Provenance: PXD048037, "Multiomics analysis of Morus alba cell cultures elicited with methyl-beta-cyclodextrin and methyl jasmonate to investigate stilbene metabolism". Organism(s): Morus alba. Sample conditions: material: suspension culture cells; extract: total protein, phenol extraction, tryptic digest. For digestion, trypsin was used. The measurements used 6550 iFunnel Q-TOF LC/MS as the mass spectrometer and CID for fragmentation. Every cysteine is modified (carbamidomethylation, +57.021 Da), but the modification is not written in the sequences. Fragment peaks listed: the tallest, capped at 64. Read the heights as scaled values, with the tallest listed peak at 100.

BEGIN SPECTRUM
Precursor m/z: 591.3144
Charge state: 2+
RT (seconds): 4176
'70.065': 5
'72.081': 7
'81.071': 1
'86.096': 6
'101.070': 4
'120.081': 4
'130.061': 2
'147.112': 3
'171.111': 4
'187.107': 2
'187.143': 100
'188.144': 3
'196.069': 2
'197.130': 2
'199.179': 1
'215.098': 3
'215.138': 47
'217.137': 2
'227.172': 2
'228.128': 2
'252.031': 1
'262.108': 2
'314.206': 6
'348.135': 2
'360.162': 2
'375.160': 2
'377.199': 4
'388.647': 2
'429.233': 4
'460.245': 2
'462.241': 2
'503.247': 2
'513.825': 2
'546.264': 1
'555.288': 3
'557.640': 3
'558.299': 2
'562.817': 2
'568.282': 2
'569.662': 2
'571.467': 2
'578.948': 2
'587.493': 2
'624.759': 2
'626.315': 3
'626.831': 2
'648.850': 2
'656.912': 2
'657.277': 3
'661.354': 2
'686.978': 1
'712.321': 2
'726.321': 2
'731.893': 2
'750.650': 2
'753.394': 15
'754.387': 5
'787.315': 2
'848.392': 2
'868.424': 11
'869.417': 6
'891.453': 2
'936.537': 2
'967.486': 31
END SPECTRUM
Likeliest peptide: TIVDPTNFFK (very strong)
Monoisotopic mass: 1180.6128 Da
Mass error: +1.2 ppm
Bonds covered: 5 of 9
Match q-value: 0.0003
Protein: DA protein (A0A6C0TJ96)
Position in protein: 526-535
Order not fixed by the main ion series: T1-I2, P5-T6, N7-F9
Annotation: 70.07 -> Imm-P | 72.08 -> Imm-V | 86.10 -> Imm-L/I | 120.08 -> Imm-F | 147.11 -> y1 | 187.14 -> a2 | 197.13 -> b2-18 | 215.14 -> b2 | 314.21 -> b3 | 377.20 -> y6^2 | 429.23 -> b4 | 555.29 -> y4 | 753.39 -> y6 | 868.42 -> y7 | 967.49 -> y8